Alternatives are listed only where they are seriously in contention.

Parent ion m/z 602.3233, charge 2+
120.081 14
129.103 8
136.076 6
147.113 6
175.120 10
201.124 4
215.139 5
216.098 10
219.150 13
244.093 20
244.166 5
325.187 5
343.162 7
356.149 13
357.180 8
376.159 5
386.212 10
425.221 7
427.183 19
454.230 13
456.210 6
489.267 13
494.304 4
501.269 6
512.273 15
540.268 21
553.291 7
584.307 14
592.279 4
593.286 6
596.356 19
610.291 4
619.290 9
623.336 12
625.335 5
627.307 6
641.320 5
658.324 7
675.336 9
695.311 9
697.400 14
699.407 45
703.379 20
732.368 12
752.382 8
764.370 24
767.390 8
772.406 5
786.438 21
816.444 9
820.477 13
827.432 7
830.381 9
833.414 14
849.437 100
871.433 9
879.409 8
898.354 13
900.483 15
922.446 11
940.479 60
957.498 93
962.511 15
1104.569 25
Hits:
#1 VFGNSPINEVK [0.99]
PTMs: none | Chemical formula: C54H86N14O17 | Intensity explained: 37% | From protein: GPI mannosyltransferase 2 (BN1205_017520, V4ZMD5) | Position in protein: 245-255 | Species: Toxoplasma gondii | Observed mass: 1202.632 Da | Residues the ladder does not order: P6-I7, N8-V10
Ions assigned:
120.081 14 F immonium
129.103 8 y1-H2O
136.076 6 ?
147.113 6 y1
175.120 10 ?
201.124 4 ?
215.139 5 ?
216.098 10 ?
219.150 13 a2
244.093 20 ?
244.166 5 ?
325.187 5 PIN internal
343.162 7 NEV internal
356.149 13 ?
357.180 8 INE internal
376.159 5 ?
386.212 10 ?
425.221 7 ?
427.183 19 ?
454.230 13 PINE internal
456.210 6 ?
489.267 13 y4
494.304 4 ?
501.269 6 ?
512.273 15 ?
540.268 21 ?
553.291 7 ?
584.307 14 ?
592.279 4 ?
593.286 6 ?
596.356 19 ?
610.291 4 ?
619.290 9 ?
623.336 12 ?
625.335 5 ?
627.307 6 ?
641.320 5 ?
658.324 7 ?
675.336 9 ?
695.311 9 ?
697.400 14 ?
699.407 45 y6
703.379 20 ?
732.368 12 ?
752.382 8 ?
764.370 24 ?
767.390 8 ?
772.406 5 ?
786.438 21 y7
816.444 9 ?
820.477 13 ?
827.432 7 ?
830.381 9 ?
833.414 14 ?
849.437 100 ?
871.433 9 ?
879.409 8 ?
898.354 13 ?
900.483 15 y8
922.446 11 ?
940.479 60 y9-NH3
957.498 93 y9
962.511 15 ?
1104.569 25 y10

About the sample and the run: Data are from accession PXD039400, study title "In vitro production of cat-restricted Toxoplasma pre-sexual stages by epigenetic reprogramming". The study's record names Homo sapiens and Toxoplasma gondii RH. Recorded for this sample: strain: RH AP2XII-1 mAID / AP2XI-2 mAID; material: infected human foreskin fibroblast cells; genotype: AP2XII-1 and AP2XI-2 conditional double knockdown (auxin-inducible degron); treatment: indole-3-acetic acid (AP2 depletion); time: 48 h; medium: DMEM with 10% fetal bovine serum. Digest: trypsin. Data were collected on Q Exactive HF.